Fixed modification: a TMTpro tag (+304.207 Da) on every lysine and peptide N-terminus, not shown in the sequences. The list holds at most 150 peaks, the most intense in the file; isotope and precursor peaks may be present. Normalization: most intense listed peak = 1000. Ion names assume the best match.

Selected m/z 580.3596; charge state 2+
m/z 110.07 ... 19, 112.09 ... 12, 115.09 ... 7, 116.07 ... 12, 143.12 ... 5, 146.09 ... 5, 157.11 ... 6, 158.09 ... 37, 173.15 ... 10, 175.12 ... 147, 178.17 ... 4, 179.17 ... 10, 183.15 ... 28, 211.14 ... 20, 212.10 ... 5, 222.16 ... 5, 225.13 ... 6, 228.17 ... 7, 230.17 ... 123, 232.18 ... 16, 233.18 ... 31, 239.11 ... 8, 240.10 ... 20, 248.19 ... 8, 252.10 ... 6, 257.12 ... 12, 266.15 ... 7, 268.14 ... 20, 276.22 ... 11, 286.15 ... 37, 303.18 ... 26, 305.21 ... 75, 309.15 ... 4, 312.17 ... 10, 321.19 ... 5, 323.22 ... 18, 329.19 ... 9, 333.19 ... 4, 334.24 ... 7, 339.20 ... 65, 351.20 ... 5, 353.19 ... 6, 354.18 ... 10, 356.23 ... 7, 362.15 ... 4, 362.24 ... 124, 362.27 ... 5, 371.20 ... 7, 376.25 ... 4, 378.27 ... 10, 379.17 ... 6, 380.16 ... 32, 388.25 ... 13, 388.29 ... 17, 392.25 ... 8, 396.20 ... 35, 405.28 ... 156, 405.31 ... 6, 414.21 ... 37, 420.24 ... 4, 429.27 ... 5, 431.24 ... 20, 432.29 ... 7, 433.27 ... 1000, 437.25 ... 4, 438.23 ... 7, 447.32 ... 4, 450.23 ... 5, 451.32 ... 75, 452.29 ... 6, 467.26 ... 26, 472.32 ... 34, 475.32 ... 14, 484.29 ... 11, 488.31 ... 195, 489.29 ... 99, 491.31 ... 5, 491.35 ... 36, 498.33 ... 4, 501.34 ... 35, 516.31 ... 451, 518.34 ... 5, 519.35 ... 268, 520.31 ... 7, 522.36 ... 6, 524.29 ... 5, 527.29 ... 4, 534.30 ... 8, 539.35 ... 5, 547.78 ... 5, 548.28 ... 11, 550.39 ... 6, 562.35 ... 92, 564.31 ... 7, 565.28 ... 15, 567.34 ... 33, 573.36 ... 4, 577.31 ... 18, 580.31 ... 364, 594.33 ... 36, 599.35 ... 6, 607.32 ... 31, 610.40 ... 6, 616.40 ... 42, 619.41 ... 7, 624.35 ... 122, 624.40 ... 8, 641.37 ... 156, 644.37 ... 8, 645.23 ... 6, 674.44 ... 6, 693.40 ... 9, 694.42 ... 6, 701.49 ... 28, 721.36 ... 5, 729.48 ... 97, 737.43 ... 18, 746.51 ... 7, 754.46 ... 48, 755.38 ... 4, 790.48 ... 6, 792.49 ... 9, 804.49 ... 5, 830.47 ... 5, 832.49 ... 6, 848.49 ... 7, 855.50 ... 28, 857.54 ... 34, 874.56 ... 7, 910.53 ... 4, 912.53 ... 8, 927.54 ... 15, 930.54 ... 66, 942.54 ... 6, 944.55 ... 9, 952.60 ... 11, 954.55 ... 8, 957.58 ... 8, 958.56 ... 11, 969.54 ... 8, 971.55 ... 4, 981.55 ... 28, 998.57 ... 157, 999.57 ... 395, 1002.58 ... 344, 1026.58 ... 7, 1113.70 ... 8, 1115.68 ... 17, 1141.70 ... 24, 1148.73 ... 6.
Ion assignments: b2 = 519.35, y5 = 641.37, y1 = 175.12, y5-NH3 = 624.35, b4 = 729.48, tag ion = 305.21, int. PIQ = 339.20, y6 = 754.46, b3 = 616.40, y2-NH3 = 286.15, y3-NH3 = 414.21, y1-NH3 = 158.09, a2 = 491.35, b2-H2O = 501.34, b5 = 857.54, a4 = 701.49, int. PIQQ = 467.26, y2 = 303.18, y3 = 431.24, y6-NH3 = 737.43, R-NH3 immonium = 112.09, a1 = 378.27, y1-H2O = 157.11, int. IPIQ = 452.29, y5(2+) = 321.19, y4-NH3 = 527.29
Best match: TIPIQQR
P(correct): 0.99
Elemental formula: C45[13C]7H91N13[15N]2O14
Theoretical neutral mass: 1158.7045 Da
Explained intensity: 23%
Backbone bonds with an ion: 6 of 6
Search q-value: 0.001
From protein: Utrophin (Utrn, E9Q6R7)
Residues: 1848-1854
Organism: Mus musculus
Observed mass: 1158.705 Da

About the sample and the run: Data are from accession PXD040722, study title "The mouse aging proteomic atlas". Biological source: Mus musculus. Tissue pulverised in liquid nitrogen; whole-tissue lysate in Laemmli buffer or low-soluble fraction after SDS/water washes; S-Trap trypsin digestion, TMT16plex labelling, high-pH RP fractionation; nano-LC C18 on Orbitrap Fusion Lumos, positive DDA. Conditions of this sample: strain: C57BL/6J; genotype: wild type; mixed in run: ages 6, 15, 24 and 30 months. Proteolysis: trypsin. What were the spectra measured on? Orbitrap Fusion Lumos.